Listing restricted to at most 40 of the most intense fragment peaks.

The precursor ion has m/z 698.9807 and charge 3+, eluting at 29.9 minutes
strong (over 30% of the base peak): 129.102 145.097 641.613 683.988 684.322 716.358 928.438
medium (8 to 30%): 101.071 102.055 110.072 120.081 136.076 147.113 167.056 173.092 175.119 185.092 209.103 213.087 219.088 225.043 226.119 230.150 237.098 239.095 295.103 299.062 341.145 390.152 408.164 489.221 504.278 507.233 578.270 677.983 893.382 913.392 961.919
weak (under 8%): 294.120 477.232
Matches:
* TAPDQVDKEDEDFQESNK	possible, 60%
* something else	possible, 40%
Explained peaks: 129.102 (y1-H2O), 641.613 (y16+++), 145.097 (a2), 961.919 (y16++), 120.081 (imm. F), 101.071 (imm. Q), 173.092 (b2), 102.055 (imm. E), 913.392 (y15++), 147.113 (y1), 477.232 (y4)

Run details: The sample comes from Homo sapiens. Experimental condition: material: plasma; extract: strong anion exchange eluate, 0.8 M NaCl, chondroitinase ABC; method: Q Exactive, HCD. Fragmentation was done with HCD.